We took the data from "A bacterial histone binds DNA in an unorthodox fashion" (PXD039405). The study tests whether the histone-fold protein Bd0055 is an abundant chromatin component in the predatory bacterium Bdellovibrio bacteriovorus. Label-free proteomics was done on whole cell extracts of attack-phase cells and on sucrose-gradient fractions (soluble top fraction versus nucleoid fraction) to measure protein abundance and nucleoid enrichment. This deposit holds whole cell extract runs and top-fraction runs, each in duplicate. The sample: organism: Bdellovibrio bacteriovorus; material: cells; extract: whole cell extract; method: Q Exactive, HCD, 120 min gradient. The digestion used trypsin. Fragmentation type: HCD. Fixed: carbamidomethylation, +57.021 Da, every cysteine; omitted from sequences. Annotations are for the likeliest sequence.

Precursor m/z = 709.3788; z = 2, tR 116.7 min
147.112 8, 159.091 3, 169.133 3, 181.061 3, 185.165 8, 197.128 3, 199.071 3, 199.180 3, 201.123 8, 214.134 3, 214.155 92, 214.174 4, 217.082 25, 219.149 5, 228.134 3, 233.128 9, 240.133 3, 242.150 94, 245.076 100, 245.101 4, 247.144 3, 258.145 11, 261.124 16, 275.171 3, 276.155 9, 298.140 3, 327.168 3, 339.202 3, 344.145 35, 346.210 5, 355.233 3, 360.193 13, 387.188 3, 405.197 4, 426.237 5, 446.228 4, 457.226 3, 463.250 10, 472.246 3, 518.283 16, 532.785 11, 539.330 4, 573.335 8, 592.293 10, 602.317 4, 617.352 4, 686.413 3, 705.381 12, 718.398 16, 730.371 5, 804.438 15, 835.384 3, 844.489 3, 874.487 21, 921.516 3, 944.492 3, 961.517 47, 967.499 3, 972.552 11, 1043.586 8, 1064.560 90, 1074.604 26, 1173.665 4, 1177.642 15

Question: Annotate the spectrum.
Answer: 147.11 is y1 +K, 276.16 is y2 +E, 405.20 is y3 +E, 518.28 is y4 +L, 617.35 is y5 +V, 718.40 is y6 +T, 874.49 is y8 +GV, 961.52 is y9 +S, 1074.60 is y10 +L, 1173.67 is y11 +V, 245.08 is b2 +DE, 344.15 is b3 +V, 457.23 is b4 +L, 258.15 is y2-H2O, 387.19 is y3-H2O, 944.49 is y9-NH3, 217.08 is a2

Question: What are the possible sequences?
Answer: DEVLSGVTVLEEK
Conf.: strong, 90%

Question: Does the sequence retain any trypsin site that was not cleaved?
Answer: It has none.

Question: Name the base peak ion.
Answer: m/z 245.076 is b2: the first 2 residues (DE), charge 1+.

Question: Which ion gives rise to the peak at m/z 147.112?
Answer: Identity of m/z 147.112: y1 - the last residue (K), charge 1+.

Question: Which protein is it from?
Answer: Putative siderophore biosynthesis protein IucC (iucC, Q6MMQ2, Bdellovibrio bacteriovorus), residues 317 to 329.